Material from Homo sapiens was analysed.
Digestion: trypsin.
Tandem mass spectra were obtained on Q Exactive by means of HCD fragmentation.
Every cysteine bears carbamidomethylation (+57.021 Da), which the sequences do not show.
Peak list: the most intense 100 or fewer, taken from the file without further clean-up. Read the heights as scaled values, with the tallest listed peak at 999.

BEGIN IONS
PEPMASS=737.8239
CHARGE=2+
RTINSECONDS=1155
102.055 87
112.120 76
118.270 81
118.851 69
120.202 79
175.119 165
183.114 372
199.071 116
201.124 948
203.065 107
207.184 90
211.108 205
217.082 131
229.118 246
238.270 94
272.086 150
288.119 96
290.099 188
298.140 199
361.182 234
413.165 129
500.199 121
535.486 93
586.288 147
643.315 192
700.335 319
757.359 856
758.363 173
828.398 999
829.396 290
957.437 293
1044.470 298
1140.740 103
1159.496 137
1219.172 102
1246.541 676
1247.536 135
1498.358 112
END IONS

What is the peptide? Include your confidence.
EVSDSEAGGGPQGER
Certainty: 99%

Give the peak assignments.
- 102.055: a(1)
- 175.119: y(1)
- 199.071: internal-SE-H2O
- 201.124: a(2)
- 203.065: internal-SD
- 211.108: b(2)-H2O
- 217.082: internal-SE
- 229.118: b(2)
- 272.086: internal-SDS-H2O
- 288.119: internal-SEA
- 290.099: internal-SDS
- 298.140: b(3)-H2O
- 361.182: y(3)
- 413.165: b(4)-H2O
- 500.199: b(5)-H2O
- 586.288: y(5)
- 643.315: y(6)
- 700.335: y(7)
- 757.359: y(8)
- 758.363: y(8)+i
- 828.398: y(9)
- 829.396: y(9)+i
- 957.437: y(10)
- 1044.470: y(11)
- 1159.496: y(12)

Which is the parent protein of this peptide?
HIRA-interacting protein 3 (HIRIP3, Q9BW71), residues 368 to 382.

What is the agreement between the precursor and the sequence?
The theoretical value, m/z 737.8239, yields a relative error of 0.0 ppm.

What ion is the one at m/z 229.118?
The peak at m/z 229.118 is assigned to b(2), which represents the first 2 residues (EV), charge 1+.

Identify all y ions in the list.
y1, y3, y5, y6, y7, y8, y9, y10, y11 and y12.